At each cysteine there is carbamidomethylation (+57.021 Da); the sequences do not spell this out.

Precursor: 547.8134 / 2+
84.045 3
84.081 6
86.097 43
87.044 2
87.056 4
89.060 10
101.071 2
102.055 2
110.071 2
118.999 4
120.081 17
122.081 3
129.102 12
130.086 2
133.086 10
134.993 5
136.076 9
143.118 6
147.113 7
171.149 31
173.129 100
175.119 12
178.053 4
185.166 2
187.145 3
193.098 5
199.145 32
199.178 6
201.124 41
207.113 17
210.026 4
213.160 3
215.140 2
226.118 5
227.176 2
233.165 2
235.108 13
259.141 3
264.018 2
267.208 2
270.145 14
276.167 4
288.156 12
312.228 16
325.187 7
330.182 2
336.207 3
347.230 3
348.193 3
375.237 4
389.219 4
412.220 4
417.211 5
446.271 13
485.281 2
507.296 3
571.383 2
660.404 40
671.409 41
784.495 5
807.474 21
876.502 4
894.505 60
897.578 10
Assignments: y1 +R = 175.119, y2 +T = 276.167, y3 +V = 375.237, y4 +A = 446.271, y6 +LT = 660.404, y7 +F = 807.474, y8 +S = 894.505, b2 +SL = 201.124, b3 +S = 288.156, y2-NH3 = 259.141, y8-H2O = 876.502, b3-H2O = 270.145, b4-H2O = 417.211, a2 = 173.129, int. LT-CO = 187.145, int. SF-CO = 207.113, int. LT = 215.140, int. SF = 235.108, int. LSF-H2O = 330.182, int. LSF = 348.193, imm L/I = 86.097, imm F = 120.081
Top hit: SLSFLTAVTR
Confidence in the match: firm, 99%
Modifications: none | Chemical formula: C49H83N13O15 | Precursor error: -0.8 ppm | Share of listed intensity explained: 60% | Taxon: Saccharomyces cerevisiae | Stretches of unproven order: S1-L2, L5-T6

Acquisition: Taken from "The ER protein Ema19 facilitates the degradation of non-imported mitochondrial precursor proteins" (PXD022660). The study's record names Chlamydomonas reinhardtii and Saccharomyces cerevisiae. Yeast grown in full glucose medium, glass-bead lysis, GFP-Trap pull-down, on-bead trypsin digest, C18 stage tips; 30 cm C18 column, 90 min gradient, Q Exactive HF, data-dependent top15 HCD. Recorded for this sample: material: cell lysate; medium: full medium with 2% glucose; extract: GFP-Trap co-immunoprecipitation, on-bead tryptic digest. Digestion protease: trypsin. For these measurements the instrument was Q Exactive HF. Charge deconvolution was applied to those fragments whose charge was readable.